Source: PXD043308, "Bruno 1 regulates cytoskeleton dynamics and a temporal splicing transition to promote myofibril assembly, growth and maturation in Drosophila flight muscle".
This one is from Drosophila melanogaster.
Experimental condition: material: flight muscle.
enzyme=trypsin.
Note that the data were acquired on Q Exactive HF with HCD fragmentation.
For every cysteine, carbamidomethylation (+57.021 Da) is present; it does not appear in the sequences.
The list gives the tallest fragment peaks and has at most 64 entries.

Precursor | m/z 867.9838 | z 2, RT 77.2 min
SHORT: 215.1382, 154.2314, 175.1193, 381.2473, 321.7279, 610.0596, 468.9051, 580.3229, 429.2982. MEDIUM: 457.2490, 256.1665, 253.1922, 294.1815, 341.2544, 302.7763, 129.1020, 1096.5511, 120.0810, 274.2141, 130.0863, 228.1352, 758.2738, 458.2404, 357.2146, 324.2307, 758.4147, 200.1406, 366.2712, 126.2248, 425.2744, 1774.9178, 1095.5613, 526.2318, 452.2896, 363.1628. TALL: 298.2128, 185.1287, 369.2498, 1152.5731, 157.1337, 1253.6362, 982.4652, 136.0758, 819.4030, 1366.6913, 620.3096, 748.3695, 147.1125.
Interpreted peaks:
147.1125 y1 +K
294.1815 y2 +F
457.2490 y3 +Y
620.3096 y4 +Y
748.3695 y6 +GA
819.4030 y7 +A
982.4652 y8 +Y
1095.5613 y9 +I
1152.5731 y10 +G
1253.6362 y11 +T
1366.6913 y12 +L
185.1287 b2 +AL
298.2128 b3 +L
369.2498 b4 +A
129.1020 y1-H2O
130.0863 y1-NH3
157.1337 a2
341.2544 a4
215.1382 LT internal
120.0810 imm F
136.0758 imm Y
Proposed sequence: ALLALTGIYAGAYYFK
Probability correct: 90%
Chemical formula: C86H127N17O21 | Share of listed intensity explained: 73% | Cleavages seen: 13 of 15 | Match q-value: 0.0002